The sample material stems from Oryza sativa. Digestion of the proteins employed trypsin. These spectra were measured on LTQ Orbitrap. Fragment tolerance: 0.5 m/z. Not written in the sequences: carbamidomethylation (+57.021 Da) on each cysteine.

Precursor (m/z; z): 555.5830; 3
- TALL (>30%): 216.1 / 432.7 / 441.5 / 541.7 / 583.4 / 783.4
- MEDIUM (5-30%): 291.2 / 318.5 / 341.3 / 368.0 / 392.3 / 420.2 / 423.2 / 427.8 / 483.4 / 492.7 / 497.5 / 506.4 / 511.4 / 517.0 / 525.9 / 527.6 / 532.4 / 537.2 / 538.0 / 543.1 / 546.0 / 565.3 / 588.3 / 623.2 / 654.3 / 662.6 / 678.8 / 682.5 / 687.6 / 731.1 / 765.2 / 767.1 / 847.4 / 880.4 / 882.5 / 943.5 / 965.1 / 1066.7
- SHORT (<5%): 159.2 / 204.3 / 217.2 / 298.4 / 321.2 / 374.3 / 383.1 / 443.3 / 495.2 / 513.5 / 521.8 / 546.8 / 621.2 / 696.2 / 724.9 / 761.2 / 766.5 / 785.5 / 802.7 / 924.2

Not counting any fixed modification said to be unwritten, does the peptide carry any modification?
None to report.

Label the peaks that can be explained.
291.2 y3; 420.2 y4; 583.4 y5; 654.3 y6; 492.7 y9^2; 682.5 b7; 506.4 b10^2; 541.7 b11^2; 623.2 b12^2; 565.3 y5-H2O; 392.3 b8^2 or y7^2; 432.7 b9-H2O^2 or y8-H2O^2; 441.5 y8^2 or b9^2; 783.4 y7 or b8; 882.5 y8 or b9

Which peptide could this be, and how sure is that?
HLGGSDDTVEAYESGK - high

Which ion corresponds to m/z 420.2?
The annotation at m/z 420.2 is y4, which stands for the last 4 residues (ESGK), charge 1+.

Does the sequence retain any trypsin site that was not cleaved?
No.

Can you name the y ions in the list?
y3, y4, y5, y6 and y9.

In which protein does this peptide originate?
Glutaredoxin-C8 (GRXC8, Q0DAE4), residues 108 to 123 (shared; other genes: 1).